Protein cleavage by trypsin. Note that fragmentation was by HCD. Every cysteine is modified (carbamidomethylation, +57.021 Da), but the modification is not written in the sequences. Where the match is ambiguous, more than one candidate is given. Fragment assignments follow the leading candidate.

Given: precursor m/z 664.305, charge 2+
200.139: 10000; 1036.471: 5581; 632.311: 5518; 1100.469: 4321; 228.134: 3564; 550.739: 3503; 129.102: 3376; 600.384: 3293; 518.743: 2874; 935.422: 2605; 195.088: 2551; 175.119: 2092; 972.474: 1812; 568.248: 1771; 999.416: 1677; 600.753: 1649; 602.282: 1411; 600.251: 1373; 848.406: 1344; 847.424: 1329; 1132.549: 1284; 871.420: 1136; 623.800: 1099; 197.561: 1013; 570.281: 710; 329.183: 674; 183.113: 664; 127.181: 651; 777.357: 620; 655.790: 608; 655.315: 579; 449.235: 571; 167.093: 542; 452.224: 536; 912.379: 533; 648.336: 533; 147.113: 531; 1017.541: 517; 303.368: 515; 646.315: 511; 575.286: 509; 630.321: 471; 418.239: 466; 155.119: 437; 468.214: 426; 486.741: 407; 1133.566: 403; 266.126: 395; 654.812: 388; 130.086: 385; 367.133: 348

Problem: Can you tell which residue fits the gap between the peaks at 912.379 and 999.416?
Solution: Observed difference: 87.037. Matching residue: serine (S). Residue mass: 87.032.

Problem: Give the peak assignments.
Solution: y1 = 175.119, y3 = 418.239, y7 = 912.379, y8 = 999.416, y9 = 1100.469, y9++ = 550.739, b2 = 228.134, b3 = 329.183, y5-CH4SO = 630.321, y6-CH4SO = 777.357, y8-CH4SO = 935.422, y9-CH4SO = 1036.471, y9-CH4SO++ = 518.743, b10-H2O++ = 568.248, a2 = 200.139, precursor-NH3++ = 655.790

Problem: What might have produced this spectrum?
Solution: NITSAM(ox)M(ox)EKDR - near certain

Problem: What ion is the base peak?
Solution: The m/z 200.139 peak is a2, meaning the first 2 residues (NI), charge 1+, minus CO.

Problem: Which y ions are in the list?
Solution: y1, y3, y7, y8 and y9.